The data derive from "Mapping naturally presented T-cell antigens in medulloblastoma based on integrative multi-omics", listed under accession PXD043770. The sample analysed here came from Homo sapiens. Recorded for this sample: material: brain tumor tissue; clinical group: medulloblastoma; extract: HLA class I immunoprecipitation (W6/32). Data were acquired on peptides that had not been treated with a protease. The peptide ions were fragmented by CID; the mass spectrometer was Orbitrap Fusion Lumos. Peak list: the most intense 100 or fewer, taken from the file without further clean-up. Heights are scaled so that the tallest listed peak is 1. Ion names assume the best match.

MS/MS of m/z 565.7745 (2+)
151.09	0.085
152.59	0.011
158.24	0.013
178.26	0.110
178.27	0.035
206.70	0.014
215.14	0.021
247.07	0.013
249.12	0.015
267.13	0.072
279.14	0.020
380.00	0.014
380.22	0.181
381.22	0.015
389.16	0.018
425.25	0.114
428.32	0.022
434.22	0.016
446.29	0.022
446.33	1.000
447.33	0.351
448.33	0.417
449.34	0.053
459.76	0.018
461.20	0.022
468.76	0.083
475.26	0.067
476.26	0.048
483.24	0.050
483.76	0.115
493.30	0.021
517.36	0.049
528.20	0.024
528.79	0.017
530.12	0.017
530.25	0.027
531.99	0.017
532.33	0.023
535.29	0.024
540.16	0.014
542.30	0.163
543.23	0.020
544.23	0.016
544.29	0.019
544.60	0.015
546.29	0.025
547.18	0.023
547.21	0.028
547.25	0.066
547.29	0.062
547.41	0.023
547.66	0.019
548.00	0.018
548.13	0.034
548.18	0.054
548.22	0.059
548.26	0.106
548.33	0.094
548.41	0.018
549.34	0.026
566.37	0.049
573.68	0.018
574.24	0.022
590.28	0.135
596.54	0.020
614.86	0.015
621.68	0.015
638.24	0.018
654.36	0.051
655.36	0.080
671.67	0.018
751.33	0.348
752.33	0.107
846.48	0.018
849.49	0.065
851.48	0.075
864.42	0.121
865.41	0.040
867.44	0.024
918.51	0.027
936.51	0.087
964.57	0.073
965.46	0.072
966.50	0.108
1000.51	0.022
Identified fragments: 249.12 y2-18, 267.13 y2, 380.22 y3, 381.22 y3 isotope, 493.30 y4, 638.24 b5, 751.33 b6, 752.33 b6 isotope, 864.42 b7, 865.41 b7 isotope, 965.46 b8
Top hit: DIFDM[Oxidation]LLTF
Confidence: 95%
Monoisotopic mass: 1129.5365 Da
Error: -1.9 ppm
Matched intensity: 17%
Species: Homo sapiens
Precursor neutral mass: 1129.534 Da